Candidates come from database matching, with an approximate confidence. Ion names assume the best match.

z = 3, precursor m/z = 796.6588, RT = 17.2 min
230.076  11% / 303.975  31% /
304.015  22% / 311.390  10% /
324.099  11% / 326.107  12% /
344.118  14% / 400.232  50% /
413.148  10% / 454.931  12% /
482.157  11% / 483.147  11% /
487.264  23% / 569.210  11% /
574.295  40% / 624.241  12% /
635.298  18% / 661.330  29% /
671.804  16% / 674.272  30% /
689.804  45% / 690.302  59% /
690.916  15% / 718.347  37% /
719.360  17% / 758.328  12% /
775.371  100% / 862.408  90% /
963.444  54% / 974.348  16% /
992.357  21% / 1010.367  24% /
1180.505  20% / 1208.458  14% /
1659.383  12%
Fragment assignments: y4 at 400.232, y5 at 487.264, y6 at 574.295, y7 at 661.330, y8 at 718.347, y9 at 775.371, y10 at 862.408, y11 at 963.444, y13 at 1180.505, y15²⁺ at 689.804, b5 at 344.118, b13 at 1010.367, b15 at 1208.458, b5-H2O at 326.107, b6-H2O at 413.148, b13-H2O at 992.357, internal GGN[+0.9840] at 230.076, y15²⁺ M+1 at 690.302
Plausible peptides:
1. GGGGN[+0.9840]SSSSSSGSPTGC[+57.0215]TSGGSSSPGAR	leaning
Precursor neutral mass: 2386.955 Da

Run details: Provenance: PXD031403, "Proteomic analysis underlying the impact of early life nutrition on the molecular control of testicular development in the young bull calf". The sample comes from Bos taurus. Sample conditions: material: testes parenchyma. The protease here was trypsin. The peptide ions were fragmented by HCD; the mass spectrometer was Q Exactive.